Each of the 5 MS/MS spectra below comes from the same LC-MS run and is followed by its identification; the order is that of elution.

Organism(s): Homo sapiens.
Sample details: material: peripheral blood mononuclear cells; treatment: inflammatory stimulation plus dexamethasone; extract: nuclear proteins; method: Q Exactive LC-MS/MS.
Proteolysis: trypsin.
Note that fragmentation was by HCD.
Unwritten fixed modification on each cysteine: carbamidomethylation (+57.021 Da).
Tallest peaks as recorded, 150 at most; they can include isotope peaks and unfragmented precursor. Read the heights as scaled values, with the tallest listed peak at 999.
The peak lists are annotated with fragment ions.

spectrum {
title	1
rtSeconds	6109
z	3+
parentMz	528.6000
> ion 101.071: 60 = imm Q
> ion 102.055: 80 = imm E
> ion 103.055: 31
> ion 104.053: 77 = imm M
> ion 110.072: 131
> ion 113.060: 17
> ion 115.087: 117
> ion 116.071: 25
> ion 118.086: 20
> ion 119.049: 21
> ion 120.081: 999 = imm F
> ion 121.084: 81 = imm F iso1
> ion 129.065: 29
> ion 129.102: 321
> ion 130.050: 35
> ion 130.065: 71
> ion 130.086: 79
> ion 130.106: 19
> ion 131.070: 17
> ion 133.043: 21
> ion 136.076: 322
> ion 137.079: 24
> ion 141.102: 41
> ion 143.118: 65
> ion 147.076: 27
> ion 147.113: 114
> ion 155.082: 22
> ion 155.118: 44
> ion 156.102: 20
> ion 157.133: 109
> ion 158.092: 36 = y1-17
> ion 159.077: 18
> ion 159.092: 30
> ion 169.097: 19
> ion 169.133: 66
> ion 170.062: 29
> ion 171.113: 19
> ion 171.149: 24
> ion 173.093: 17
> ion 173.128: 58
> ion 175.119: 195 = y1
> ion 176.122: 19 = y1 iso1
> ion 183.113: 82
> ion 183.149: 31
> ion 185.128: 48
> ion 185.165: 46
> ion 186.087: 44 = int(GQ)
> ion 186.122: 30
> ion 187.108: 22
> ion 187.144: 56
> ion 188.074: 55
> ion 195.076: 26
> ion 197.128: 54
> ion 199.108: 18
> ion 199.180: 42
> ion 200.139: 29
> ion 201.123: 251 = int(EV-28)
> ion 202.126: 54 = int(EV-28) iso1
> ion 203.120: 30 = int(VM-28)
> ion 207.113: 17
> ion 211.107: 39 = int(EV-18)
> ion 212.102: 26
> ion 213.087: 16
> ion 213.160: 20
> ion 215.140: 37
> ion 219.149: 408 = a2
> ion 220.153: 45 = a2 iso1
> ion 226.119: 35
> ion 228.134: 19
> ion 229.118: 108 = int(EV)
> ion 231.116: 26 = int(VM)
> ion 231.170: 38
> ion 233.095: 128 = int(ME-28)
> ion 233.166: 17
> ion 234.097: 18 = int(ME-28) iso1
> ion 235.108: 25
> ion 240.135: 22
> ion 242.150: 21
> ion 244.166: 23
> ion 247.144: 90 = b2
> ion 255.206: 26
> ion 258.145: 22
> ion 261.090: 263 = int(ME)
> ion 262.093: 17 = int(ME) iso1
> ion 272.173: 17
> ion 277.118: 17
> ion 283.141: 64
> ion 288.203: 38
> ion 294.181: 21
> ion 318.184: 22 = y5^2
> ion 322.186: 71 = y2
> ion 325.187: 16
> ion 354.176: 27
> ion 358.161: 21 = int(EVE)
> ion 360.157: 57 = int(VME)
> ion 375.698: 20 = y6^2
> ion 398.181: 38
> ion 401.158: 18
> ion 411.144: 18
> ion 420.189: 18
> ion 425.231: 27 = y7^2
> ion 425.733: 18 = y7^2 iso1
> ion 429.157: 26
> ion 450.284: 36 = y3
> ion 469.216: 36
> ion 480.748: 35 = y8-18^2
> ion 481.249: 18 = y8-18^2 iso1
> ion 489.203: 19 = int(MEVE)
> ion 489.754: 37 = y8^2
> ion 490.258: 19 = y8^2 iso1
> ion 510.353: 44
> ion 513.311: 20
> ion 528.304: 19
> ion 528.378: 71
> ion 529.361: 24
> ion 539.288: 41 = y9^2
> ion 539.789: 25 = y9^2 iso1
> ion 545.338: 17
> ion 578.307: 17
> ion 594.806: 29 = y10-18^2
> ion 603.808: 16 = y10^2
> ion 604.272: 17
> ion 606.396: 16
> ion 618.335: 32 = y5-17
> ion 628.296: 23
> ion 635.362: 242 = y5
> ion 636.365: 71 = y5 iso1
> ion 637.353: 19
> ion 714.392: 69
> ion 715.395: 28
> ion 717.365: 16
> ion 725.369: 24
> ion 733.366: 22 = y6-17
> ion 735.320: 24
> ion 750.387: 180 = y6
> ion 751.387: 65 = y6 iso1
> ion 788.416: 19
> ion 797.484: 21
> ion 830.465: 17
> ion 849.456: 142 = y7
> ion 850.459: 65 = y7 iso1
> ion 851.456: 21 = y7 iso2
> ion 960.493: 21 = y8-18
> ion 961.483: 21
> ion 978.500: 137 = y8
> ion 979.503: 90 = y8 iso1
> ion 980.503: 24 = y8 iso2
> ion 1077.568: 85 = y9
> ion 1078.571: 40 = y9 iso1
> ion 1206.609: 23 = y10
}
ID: FVMEVEVDGQKFR
Match confidence: 99%
Other possibilities: n/a

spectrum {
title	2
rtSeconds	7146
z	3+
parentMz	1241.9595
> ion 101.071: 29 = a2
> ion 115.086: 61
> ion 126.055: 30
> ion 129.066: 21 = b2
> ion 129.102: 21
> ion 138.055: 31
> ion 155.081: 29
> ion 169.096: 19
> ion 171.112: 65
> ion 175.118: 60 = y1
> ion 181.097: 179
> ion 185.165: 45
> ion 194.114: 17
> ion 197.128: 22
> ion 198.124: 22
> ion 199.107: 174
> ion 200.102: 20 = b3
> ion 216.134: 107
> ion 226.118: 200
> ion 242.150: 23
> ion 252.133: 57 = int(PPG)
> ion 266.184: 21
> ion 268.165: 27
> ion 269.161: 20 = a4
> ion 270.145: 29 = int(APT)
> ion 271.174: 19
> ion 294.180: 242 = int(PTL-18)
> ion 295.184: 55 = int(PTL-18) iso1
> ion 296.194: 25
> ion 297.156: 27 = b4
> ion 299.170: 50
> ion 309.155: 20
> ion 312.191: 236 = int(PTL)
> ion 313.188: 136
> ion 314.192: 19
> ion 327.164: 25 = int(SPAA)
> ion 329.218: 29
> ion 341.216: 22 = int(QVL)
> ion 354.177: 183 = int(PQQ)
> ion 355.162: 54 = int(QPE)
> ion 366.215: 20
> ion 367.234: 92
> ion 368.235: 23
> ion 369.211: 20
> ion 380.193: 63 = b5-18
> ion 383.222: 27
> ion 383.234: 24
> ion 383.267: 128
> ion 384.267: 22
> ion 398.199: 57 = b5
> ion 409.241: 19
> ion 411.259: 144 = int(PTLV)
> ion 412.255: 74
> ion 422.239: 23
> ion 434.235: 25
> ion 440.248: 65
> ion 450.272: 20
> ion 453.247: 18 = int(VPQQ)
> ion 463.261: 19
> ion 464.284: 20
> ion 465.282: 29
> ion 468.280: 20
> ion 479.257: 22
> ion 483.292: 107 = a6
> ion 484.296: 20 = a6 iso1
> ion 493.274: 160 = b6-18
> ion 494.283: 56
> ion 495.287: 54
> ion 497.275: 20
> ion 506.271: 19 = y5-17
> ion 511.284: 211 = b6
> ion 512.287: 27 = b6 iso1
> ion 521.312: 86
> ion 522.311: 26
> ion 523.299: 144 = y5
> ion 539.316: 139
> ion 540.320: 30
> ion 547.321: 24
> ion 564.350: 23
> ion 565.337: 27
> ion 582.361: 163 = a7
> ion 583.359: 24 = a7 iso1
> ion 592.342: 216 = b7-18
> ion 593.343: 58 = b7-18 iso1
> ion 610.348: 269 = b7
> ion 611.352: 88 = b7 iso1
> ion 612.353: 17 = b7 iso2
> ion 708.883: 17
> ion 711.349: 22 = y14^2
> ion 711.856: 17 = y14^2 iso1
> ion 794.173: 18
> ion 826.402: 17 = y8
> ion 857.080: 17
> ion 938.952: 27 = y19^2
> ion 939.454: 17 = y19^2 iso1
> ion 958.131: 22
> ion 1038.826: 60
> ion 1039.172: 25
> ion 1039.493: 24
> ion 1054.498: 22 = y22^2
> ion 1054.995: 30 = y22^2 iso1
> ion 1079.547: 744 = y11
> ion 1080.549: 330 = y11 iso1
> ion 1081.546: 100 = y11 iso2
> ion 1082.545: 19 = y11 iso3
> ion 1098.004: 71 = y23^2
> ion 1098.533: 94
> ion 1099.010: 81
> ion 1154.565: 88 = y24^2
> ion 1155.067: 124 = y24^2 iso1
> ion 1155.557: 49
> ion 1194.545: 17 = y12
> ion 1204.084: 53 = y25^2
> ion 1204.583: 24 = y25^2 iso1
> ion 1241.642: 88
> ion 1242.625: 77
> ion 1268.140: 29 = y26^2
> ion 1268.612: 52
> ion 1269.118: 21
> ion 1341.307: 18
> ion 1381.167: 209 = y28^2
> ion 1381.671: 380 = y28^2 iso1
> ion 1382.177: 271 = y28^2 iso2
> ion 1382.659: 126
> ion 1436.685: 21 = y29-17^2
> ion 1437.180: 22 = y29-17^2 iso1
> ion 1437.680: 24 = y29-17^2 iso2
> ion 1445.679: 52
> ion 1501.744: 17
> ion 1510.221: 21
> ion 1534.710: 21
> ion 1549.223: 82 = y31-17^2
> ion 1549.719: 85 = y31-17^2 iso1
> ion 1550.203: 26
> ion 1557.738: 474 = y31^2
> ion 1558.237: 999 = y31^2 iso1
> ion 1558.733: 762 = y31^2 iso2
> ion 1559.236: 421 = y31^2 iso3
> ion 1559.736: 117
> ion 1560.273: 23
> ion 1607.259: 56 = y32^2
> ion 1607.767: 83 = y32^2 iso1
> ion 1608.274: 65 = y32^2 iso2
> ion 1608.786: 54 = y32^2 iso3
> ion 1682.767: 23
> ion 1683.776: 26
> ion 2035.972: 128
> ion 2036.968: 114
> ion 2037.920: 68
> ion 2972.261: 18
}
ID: GAAPTLVPQQPEQVLSSGSPAASEARDPGVSESPPPGR
Match confidence: 90%
Other possibilities: n/a

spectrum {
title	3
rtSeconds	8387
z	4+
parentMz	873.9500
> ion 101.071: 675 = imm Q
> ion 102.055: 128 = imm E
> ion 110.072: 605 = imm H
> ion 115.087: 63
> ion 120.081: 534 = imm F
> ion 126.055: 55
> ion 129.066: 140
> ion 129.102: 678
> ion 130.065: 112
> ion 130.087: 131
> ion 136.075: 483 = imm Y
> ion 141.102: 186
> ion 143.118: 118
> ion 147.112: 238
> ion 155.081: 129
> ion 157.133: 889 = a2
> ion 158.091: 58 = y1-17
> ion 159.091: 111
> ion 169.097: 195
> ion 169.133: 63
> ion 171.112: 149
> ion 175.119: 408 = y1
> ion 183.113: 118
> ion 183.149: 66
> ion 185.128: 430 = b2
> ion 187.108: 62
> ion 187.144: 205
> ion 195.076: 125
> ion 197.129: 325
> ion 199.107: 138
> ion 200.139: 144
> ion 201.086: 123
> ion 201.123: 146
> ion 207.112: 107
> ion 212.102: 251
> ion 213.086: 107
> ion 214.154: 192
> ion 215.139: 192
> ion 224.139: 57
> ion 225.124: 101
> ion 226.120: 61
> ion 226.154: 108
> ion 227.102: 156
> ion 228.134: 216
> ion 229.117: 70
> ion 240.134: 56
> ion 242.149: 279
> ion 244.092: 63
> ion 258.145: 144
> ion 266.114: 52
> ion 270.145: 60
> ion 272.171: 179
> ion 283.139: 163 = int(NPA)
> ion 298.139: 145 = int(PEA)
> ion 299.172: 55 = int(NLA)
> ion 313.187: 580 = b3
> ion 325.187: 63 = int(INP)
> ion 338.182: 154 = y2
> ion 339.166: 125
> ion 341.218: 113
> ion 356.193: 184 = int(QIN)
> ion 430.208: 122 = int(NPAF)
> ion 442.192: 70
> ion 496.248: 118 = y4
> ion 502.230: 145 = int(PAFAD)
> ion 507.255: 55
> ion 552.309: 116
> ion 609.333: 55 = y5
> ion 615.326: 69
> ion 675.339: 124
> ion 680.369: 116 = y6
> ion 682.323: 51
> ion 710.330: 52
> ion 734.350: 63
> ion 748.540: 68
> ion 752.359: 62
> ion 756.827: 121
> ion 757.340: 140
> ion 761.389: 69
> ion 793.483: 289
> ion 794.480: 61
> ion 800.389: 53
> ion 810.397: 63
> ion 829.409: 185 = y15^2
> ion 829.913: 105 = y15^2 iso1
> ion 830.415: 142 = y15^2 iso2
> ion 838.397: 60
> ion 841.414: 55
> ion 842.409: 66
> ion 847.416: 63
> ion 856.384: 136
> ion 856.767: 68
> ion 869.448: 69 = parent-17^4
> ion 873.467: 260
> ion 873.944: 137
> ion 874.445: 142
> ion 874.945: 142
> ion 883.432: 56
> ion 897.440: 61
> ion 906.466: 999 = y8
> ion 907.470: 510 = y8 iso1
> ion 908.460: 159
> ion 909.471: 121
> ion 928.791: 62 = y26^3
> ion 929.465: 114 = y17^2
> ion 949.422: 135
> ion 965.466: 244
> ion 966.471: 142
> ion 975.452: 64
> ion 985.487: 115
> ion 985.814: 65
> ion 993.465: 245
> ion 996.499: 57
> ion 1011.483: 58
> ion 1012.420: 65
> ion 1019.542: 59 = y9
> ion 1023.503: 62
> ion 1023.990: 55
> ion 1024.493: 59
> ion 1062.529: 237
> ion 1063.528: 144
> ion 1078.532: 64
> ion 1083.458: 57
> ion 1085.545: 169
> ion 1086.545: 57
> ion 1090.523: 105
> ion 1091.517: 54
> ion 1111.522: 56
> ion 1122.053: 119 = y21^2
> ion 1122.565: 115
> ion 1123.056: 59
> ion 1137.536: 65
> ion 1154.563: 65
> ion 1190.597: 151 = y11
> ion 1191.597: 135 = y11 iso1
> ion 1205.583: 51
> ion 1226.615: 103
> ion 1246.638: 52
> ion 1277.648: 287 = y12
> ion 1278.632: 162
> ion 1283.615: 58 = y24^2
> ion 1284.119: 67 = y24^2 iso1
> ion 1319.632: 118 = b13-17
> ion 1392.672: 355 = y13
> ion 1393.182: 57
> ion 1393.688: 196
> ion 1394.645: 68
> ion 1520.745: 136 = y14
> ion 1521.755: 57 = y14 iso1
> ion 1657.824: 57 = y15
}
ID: AIQINPAFADAHSNLASIHKDSGNIPEAIASYR with an M+1 precursor
Match confidence: 85%
Other possibilities: other, 15%

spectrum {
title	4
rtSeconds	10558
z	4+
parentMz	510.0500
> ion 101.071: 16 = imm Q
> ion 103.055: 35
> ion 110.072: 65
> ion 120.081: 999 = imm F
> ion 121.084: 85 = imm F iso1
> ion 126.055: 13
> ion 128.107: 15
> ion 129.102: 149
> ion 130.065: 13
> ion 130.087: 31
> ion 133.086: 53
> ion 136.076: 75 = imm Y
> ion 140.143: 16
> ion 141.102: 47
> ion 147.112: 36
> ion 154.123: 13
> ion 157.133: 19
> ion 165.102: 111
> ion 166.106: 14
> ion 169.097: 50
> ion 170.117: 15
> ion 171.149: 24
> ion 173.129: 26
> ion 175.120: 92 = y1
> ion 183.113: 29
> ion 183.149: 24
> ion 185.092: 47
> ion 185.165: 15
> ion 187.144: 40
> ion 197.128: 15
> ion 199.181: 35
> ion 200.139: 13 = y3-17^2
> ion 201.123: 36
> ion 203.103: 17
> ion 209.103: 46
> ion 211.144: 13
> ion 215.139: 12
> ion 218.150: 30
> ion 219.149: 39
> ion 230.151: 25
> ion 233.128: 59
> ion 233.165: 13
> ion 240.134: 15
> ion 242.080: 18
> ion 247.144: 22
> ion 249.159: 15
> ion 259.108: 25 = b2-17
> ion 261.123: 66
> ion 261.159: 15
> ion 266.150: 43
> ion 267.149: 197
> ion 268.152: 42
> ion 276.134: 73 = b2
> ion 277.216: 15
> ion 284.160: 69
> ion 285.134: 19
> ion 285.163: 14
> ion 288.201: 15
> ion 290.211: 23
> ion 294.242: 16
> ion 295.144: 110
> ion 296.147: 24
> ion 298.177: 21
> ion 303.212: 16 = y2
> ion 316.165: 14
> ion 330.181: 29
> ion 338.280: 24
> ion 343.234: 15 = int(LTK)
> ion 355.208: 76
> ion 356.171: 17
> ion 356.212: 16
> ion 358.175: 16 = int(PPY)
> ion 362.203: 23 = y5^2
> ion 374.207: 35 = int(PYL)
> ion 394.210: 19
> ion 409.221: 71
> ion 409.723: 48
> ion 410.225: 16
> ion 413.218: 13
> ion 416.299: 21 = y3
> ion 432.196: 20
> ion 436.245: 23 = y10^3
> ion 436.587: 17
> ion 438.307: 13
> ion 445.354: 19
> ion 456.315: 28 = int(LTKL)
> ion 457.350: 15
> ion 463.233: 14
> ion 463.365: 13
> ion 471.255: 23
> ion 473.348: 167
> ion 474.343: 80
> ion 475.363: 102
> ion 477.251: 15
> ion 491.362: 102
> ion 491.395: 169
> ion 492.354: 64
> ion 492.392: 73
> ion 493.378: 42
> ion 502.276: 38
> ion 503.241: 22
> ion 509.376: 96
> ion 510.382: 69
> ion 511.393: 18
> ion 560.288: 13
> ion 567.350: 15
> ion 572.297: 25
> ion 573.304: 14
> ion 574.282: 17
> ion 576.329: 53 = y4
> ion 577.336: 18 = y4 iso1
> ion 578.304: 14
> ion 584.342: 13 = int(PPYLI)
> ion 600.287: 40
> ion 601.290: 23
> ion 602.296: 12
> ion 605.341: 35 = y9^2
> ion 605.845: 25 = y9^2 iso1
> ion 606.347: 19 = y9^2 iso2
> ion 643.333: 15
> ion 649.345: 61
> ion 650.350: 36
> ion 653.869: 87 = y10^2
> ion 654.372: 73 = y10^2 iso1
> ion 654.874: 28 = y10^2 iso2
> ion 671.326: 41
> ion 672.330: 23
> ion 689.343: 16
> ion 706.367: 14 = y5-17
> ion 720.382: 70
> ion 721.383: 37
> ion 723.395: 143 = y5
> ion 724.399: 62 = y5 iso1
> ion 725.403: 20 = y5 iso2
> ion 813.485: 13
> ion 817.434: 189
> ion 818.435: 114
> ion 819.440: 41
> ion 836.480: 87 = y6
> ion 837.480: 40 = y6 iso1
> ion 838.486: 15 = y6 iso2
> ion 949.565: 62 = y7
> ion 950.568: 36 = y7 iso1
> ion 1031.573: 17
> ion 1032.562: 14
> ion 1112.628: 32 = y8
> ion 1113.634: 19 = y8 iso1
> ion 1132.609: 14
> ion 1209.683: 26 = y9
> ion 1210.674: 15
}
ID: FQLTKLPPYLIFCIKR
Match confidence: 99%
Other possibilities: n/a

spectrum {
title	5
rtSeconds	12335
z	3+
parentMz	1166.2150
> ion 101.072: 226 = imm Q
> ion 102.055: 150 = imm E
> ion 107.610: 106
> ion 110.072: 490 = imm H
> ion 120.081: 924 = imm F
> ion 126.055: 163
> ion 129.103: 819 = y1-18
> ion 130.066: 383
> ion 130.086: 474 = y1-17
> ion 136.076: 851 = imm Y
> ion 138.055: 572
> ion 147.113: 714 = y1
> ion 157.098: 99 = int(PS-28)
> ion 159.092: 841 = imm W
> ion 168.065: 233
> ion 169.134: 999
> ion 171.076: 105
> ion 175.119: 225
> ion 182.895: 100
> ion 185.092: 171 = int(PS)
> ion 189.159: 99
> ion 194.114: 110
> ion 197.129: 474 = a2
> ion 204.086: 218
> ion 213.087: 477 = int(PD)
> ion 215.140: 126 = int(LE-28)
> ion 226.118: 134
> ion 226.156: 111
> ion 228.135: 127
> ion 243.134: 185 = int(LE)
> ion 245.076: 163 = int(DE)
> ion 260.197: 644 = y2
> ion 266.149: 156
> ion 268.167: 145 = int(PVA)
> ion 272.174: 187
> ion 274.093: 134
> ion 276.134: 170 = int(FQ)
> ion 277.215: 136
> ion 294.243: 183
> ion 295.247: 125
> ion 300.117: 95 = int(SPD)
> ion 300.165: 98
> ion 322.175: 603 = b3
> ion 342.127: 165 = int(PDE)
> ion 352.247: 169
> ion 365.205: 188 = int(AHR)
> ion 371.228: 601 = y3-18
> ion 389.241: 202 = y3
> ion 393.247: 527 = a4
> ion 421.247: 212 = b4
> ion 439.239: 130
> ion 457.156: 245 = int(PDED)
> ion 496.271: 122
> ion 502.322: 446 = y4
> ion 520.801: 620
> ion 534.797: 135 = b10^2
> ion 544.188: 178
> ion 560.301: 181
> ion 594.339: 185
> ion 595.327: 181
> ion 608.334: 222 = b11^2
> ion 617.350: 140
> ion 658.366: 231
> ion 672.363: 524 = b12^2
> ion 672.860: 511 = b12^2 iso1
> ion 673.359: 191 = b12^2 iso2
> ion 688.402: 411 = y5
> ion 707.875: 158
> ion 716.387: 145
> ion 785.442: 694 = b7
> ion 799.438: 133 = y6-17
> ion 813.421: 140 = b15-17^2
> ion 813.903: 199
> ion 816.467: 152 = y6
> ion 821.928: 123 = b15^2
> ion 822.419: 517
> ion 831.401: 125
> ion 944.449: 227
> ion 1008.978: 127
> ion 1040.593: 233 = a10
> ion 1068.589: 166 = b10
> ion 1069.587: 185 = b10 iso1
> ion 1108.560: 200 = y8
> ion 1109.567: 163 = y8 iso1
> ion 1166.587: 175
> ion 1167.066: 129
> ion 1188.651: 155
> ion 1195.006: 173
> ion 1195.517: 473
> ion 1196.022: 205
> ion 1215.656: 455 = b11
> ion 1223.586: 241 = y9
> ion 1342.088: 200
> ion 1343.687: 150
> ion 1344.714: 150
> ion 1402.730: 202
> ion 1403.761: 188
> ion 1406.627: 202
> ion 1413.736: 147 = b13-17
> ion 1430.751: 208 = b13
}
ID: (pyro)-QLPVAHRPSVFQSPDEDEEEDYEQWLEIK
Match confidence: 99%
Other possibilities: n/a